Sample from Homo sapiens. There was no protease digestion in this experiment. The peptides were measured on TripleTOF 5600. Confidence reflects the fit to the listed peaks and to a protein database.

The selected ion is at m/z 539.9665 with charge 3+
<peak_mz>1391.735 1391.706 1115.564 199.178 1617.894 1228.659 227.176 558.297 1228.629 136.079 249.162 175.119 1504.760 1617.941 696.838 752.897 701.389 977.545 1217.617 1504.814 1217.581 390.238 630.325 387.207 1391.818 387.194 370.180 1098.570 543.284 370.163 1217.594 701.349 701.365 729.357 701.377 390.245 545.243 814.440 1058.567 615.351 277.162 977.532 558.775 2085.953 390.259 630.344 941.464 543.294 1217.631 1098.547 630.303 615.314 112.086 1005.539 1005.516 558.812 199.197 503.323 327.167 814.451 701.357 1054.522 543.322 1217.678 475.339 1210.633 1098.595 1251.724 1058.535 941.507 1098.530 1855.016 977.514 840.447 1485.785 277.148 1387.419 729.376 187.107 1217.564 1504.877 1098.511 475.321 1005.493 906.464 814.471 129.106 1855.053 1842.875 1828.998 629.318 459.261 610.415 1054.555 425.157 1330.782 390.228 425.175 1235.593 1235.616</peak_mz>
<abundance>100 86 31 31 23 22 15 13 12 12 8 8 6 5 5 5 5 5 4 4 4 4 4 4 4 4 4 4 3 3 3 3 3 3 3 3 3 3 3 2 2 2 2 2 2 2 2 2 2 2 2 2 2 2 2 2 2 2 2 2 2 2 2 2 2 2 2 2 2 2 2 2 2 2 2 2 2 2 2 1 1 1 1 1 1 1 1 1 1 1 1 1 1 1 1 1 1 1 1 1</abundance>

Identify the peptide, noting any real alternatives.
LIYLGSNRASGVPDR, secure, 99%

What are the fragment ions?
1391.706 y13, 1115.564 y11, 199.178 a2, 227.176 b2, 558.297 y11^2, 1228.629 y12, 175.119 y1, 1504.760 y14, 752.897 y14^2, 390.238 b3, 630.325 y6, 387.194 y3, 370.180 y3-NH3, 543.284 y5, 1058.567 b10-NH3, 112.086 imm R-NH3, 503.323 b4, 701.357 y7, 1210.633 y12-H2O, 1058.535 y10, 1098.530 y11-NH3, 840.447 y8-NH3, 475.321 a4, 459.261 b8^2

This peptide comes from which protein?
Immunoglobulin kappa variable 2D-28 (IGKV2D-28, P01615), residues 72 to 86.